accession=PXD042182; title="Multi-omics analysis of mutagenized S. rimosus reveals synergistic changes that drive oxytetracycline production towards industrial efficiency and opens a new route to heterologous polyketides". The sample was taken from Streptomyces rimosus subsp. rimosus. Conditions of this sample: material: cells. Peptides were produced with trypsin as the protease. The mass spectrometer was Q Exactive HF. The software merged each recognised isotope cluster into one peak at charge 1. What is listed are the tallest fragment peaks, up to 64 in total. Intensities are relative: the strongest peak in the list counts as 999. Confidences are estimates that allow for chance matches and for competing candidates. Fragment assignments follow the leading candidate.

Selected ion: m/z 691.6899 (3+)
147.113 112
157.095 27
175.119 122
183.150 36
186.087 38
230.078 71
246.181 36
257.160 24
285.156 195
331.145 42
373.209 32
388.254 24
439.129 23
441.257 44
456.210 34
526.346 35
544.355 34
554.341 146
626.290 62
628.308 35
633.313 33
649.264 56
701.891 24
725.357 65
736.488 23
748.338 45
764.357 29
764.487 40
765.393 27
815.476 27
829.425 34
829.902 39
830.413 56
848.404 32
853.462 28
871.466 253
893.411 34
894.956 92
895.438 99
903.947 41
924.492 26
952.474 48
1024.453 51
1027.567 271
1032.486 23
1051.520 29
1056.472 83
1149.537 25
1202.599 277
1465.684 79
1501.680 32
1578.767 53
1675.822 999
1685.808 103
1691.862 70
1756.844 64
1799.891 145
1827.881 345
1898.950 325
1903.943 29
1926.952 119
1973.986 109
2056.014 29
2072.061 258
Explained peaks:
y14: 1675.822
b17: 1898.950
y9: 1027.567
b3: 285.156
y1: 175.119
y17: 1973.986
y15++: 894.956
y12: 1465.684
internal-PDRDAA: 626.290
internal-PIC[+57.0215]YD: 649.264
y13: 1578.767
y14-NH3++: 829.902
internal-GQ: 186.087
y5: 544.355
b2: 157.095
y7: 815.476
a3: 257.160
internal-C[+57.0215]YD: 439.129
Best hit: VGQLPIC[+57.0215]YDPDRDAAVKR
Assignment confidence: 99%
Formula: C89H145N27O28S | Calculated mass: 2072.0473 Da | Precursor mass error: +0.3 ppm | Share of listed intensity explained: 44% | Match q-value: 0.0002 | Species: Streptomyces rimosus | Measured neutral mass: 2072.048 Da